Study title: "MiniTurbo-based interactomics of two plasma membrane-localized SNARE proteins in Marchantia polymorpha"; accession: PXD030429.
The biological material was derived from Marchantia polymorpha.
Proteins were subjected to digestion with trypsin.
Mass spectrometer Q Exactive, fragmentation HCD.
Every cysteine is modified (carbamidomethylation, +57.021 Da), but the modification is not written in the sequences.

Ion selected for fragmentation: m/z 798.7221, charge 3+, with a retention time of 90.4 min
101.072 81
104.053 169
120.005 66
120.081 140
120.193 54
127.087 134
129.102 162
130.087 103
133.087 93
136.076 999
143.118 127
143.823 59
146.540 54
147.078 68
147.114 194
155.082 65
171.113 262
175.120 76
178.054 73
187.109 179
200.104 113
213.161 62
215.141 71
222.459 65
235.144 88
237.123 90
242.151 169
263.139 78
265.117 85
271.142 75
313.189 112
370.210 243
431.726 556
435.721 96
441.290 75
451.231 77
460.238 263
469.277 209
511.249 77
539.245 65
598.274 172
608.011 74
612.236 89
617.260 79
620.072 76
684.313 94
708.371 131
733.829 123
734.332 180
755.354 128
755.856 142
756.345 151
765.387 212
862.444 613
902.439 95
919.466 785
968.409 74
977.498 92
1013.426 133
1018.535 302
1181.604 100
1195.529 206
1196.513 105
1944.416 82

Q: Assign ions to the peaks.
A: {"147.114": "y1+ +K", "708.371": "y7+", "765.387": "y8+ +G", "862.444": "y9+ +P", "431.726": "y9++", "919.466": "y10+ +G", "460.238": "y10++", "1018.535": "y11+ +V", "1181.604": "y12+ +Y", "171.113": "b2+ +VA", "242.151": "b3+ +A", "370.210": "b4+ +Q", "469.277": "b5+ +V", "129.102": "y1-H2O+", "130.087": "y1-NH3+", "902.439": "y10-NH3+", "451.231": "y10-H2O++", "143.118": "a2+", "127.087": "internal GP-CO", "155.082": "internal GP", "200.104": "internal AQ", "235.144": "internal YV-CO", "237.123": "internal TY-CO", "263.139": "internal YV", "265.117": "internal TY", "271.142": "internal AAQ", "101.072": "imm. Q", "120.081": "imm. F", "136.076": "imm. Y"}

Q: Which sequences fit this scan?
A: VAAQVDDGPCVTYVGPGGSGNFVK
Chance of being right: 0.99

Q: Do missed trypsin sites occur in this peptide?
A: There are none.

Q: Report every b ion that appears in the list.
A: b2, b3, b4 and b5.

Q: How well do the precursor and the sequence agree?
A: The calculated m/z is 798.7180, so the error is +5.1 ppm.